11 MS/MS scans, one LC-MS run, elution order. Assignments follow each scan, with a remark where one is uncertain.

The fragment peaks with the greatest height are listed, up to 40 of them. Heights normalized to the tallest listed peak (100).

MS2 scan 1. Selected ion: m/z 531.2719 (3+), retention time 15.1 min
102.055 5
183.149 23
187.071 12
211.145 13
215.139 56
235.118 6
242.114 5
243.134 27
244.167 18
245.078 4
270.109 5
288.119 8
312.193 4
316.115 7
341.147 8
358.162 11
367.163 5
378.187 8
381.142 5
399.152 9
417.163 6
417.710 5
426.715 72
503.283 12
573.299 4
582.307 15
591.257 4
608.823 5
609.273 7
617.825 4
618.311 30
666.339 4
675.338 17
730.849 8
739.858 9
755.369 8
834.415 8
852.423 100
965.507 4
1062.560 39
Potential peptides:
#1 IEDATPIPHDGTTPK (confidence 99%)
Mods: none; Matched intensity: 93%; From protein: Small ribosomal subunit protein uS11 (rps11, Q6LXM9); Residues the ladder does not order: G11-T13, P14-K15
Peak labels: y2 +PK = 244.167, y5 +GTT = 503.283, y6 +D = 618.311, y7 +H = 755.369, y7 2+ = 378.187, y8 +P = 852.423, y8 2+ = 426.715, y9 +I = 965.507, y10 +P = 1062.560, y11 2+ +T = 582.307, y12 2+ +A = 617.825, y13 2+ +D = 675.338, y14 2+ +E = 739.858, b2 +IE = 243.134, b3 +D = 358.162, y8-H2O = 834.415, y8-H2O 2+ = 417.710, y11-H2O 2+ = 573.299, y12-H2O 2+ = 608.823, y13-H2O 2+ = 666.339, y14-H2O 2+ = 730.849, a2 = 215.139, int(PI-CO) = 183.149, int(DA) = 187.071, int(PI) = 211.145, int(PH) = 235.118, int(ED) = 245.078, int(DAT-H2O) = 270.109, int(DAT) = 288.119, int(TPI) = 312.193, int(EDA) = 316.115, int(EDAT) = 417.163, E immonium = 102.055

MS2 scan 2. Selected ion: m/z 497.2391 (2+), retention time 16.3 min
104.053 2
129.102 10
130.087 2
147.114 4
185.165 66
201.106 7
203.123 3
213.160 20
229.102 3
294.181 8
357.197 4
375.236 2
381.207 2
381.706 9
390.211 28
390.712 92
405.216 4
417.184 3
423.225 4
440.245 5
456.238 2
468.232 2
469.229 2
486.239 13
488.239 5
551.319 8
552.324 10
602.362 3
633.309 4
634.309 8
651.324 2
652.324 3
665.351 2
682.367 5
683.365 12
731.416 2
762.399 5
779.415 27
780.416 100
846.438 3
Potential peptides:
#1 M[Oxidation]DENILSR (confidence 90%)
Mods: oxidation on M1; Matched intensity: 4%; From protein: Rhodanese-like (MMP0900, Q6LYT7); Residues the ladder does not order: N4-I5, L6-R8
Peak labels: y3 +LSR = 375.236, y5 +NI = 602.362, y6 +E = 731.416, y7 +D = 846.438, y6-H2O 2+ = 357.197, p-H2O 2+ = 488.239, M immonium = 104.053

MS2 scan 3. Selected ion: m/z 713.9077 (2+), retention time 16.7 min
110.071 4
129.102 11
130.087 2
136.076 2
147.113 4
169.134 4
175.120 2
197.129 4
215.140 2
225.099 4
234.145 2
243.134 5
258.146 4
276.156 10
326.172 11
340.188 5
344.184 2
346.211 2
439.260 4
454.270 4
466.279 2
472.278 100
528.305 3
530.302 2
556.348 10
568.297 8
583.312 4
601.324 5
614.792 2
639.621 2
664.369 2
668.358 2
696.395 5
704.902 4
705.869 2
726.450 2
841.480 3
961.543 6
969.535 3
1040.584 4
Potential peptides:
#1 HSLKPLSPYGLSK (confidence 90%)
Mods: none; Matched intensity: 17%; From protein: UDP-glucose 4-epimerase related (MMP1090, Q6LYA1); Residues the ladder does not order: H1-S2, L3-K4, P5-S7, P8-L11
Peak labels: y1 +K = 147.113, y2 +S = 234.145, y6 = 664.369, y9 +PLS = 961.543, b2 +HS = 225.099, b4 +LK = 466.279, y1-H2O = 129.102, y1-NH3 = 130.087, p-H2O 2+ = 704.902, H immonium = 110.071, Y immonium = 136.076

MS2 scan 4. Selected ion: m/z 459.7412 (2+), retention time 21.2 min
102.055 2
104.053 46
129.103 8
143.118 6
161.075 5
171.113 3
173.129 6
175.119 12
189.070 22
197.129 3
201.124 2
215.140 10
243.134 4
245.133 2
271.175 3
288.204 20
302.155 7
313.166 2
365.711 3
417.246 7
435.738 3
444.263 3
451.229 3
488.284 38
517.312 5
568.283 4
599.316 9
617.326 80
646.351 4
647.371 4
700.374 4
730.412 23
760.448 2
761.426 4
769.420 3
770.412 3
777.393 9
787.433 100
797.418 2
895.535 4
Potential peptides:
#1 MGIEAEIR (confidence 99%)
Mods: none; Matched intensity: 85%; From protein: Diaminopimelate decarboxylase (lysA, Q6LXZ3); Residues the ladder does not order: none
Peak labels: y1 +R = 175.119, y2 +I = 288.204, y3 +E = 417.246, y4 +A = 488.284, y5 +E = 617.326, y6 +I = 730.412, y6 2+ = 365.711, y7 +G = 787.433, b2 +MG = 189.070, b3 +I = 302.155, y2-NH3 = 271.175, y5-H2O = 599.316, y7-H2O = 769.420, y7-NH3 = 770.412, a2 = 161.075, p-NH3 2+ = 451.229, int(GI-CO) = 143.118, int(GI) = 171.113, int(IE-CO) = 215.140, int(IE) = 243.134, E immonium = 102.055, M immonium = 104.053

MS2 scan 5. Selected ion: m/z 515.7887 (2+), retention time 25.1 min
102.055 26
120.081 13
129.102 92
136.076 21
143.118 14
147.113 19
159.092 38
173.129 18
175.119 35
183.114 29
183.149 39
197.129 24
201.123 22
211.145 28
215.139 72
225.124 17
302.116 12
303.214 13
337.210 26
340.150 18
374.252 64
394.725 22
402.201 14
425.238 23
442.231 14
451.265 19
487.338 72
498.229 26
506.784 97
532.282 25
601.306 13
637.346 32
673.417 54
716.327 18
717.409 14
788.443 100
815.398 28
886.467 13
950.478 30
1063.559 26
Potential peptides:
#1 ELDWLAKR (confidence 99%)
Mods: none; Matched intensity: 54%; From protein: Riboflavin synthase (ribC, Q6M0T8); Residues the ladder does not order: none
Peak labels: y1 +R = 175.119, y2 +K = 303.214, y3 +A = 374.252, y4 +L = 487.338, y5 +W = 673.417, y5 2+ = 337.210, y6 +D = 788.443, y6 2+ = 394.725, y7 2+ +L = 451.265, b2-H2O = 225.124, b3-H2O = 340.150, a1 = 102.055, a2 = 215.139, p-H2O 2+ = 506.784, int(DW) = 302.116, W immonium = 159.092

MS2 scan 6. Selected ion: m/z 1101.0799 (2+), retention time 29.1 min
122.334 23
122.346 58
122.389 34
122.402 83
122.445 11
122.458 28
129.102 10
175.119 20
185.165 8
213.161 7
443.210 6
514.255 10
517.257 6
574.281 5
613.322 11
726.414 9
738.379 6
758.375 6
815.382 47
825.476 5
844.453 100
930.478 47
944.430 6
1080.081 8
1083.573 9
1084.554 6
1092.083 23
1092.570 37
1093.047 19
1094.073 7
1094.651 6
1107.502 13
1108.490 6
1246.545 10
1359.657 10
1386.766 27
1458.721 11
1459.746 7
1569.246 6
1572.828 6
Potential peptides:
#1 IVEGDVIVIRYEGPSGGPGMR (confidence 99%)
Mods: none; Matched intensity: 56%; From protein: Dihydroxy-acid dehydratase (ilvD, Q6M0F3); Residues the ladder does not order: I1-V2, G4-D5, I9-R10, P14-S15, G17-M20
Peak labels: y1 +R = 175.119, y5 = 517.257, y6 +G = 574.281, y8 +PS = 758.375, y9 +G = 815.382, y10 +E = 944.430, y11 +Y = 1107.502, y14 2+ +VIR = 738.379, y16 2+ +VI = 844.453, y18 2+ +GD = 930.478, b2 +IV = 213.161, b5 +EGD = 514.255, b6 +V = 613.322, b7 +I = 726.414, b8 +V = 825.476, b10 +IR = 1094.651, b12 +YE = 1386.766, y4-NH3 = 443.210, y13-NH3 = 1359.657, y14-NH3 = 1458.721, a2 = 185.165, p-H2O 2+ = 1092.083, p-NH3 2+ = 1092.570

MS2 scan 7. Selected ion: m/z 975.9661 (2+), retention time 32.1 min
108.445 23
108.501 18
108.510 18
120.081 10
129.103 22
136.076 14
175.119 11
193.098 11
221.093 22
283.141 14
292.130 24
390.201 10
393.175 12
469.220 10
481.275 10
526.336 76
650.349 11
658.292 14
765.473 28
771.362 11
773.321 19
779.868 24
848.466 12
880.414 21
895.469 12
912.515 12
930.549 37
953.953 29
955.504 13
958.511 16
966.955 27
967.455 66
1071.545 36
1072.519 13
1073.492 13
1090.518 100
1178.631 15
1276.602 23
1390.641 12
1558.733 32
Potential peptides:
#1 GYATPANWPNNDFLNEK (confidence 90%)
Mods: none; Matched intensity: 48%; From protein: Peroxiredoxin (MMP1174, Q6LY19); Residues the ladder does not order: G1-Y2, P5-A6, P9-D12, F13-L14, N15-K17
Peak labels: y3 +NEK = 390.201, y5 +FL = 650.349, y9 = 1090.518, y10 +W = 1276.602, y11 +N = 1390.641, y13 +PA = 1558.733, y13 2+ = 779.868, b2 +GY = 221.093, b3 +A = 292.130, b4 +T = 393.175, y1-H2O = 129.103, y9-H2O = 1072.519, y9-NH3 = 1073.492, y13-NH3 2+ = 771.362, b7-NH3 = 658.292, a2 = 193.098, p-H2O 2+ = 966.955, int(PAN) = 283.141, int(PANW) = 469.220, F immonium = 120.081, Y immonium = 136.076

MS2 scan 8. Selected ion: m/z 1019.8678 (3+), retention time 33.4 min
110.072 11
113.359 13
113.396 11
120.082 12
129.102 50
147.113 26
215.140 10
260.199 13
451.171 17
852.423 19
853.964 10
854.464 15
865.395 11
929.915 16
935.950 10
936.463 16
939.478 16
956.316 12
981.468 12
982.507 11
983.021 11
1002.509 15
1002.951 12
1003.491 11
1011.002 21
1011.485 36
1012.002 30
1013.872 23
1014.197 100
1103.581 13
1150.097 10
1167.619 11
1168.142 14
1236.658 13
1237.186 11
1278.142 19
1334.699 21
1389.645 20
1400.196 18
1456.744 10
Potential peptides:
#1 ELSEQHKELGAEFRTDGGSIIGAAGLMLK (confidence 90%)
Mods: none; Matched intensity: 47%; From protein: Proteasome assembly chaperone family protein (MMP1611, Q6LWU3); Residues the ladder does not order: E1-H6, G10-E12, F13-D16, G17-M27
Peak labels: y1 +K = 147.113, y2 +L = 260.199, y17 2+ = 853.964, y20 2+ +GAE = 982.507, y22 2+ +EL = 1103.581, y23 2+ +K = 1167.619, b7 = 852.423, b8 +E = 981.468, b16 2+ = 935.950, y1-H2O = 129.102, a2 = 215.140, p-H2O 3+ = 1013.872, p-NH3 3+ = 1014.197, H immonium = 110.072, F immonium = 120.082, y17 2+ iso1 = 854.464

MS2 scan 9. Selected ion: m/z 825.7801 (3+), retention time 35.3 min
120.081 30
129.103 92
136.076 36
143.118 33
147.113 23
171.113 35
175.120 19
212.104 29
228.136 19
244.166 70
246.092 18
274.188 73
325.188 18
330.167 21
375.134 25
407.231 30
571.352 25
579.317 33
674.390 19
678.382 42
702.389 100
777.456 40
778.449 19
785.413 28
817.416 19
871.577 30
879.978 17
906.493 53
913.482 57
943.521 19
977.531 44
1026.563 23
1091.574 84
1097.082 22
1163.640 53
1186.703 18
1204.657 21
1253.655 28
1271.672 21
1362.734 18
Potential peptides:
#1 AVINGYVSVEGEASIDPVISLSKK (confidence 60%)
Peak labels: y1 +K = 147.113, y11 = 1186.703, y17 2+ = 879.978, b2 +AV = 171.113, y1-H2O = 129.103, a2 = 143.118, Y immonium = 136.076

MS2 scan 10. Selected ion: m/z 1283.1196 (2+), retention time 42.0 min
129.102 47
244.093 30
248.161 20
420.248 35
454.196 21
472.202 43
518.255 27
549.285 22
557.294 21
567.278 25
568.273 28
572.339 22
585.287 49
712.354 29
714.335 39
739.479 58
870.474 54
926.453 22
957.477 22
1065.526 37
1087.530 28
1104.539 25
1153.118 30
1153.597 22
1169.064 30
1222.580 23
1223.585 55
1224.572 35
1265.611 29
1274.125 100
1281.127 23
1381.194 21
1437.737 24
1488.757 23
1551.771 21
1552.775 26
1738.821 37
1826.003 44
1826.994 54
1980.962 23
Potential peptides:
#1 EVENIEIDANTVHELM[Oxidation]YETATK (confidence 90%)
Mods: oxidation on M16; Matched intensity: 46%; From protein: Lysine--tRNA ligase (lysS, A0A7J9PQ30); Residues the ladder does not order: E1-V2, D8-M16, T19-A20, T21-K22
Peak labels: y2 +TK = 248.161, y4 +TA = 420.248, y5 +E = 549.285, y6 +Y = 712.354, y15 = 1738.821, y16 2+ +I = 926.453, y17 +E = 1980.962, y19 2+ +NI = 1104.539, y20 2+ +E = 1169.064, b4 = 472.202, b5 +I = 585.287, b6 +E = 714.335, y1-H2O = 129.102, b4-H2O = 454.196, b5-H2O = 567.278, b5-NH3 = 568.273, a5 = 557.294, p-H2O 2+ = 1274.125

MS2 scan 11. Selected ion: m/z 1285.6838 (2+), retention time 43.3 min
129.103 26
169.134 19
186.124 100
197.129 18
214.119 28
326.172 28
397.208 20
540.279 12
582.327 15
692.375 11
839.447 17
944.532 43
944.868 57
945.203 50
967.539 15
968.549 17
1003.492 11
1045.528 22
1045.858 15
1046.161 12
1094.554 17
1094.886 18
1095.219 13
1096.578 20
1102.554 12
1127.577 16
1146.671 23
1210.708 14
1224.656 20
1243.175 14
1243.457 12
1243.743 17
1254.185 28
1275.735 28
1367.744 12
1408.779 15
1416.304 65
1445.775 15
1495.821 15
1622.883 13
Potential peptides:
#1 LDVAAEYSVSM[Oxidation]LSTAMALKEALIK (confidence 55%)
Peak labels: y12 = 1275.735, y15 +SM[Oxidation]L = 1622.883, y1-H2O = 129.103

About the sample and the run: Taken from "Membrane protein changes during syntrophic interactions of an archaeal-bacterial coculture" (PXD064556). Species in the dataset: Nitratidesulfovibrio vulgaris str. Hildenborough and Methanococcus maripaludis S2. Proteins were proteolysed with trypsin. How were the spectra acquired? On Orbitrap Exploris 480, using HCD.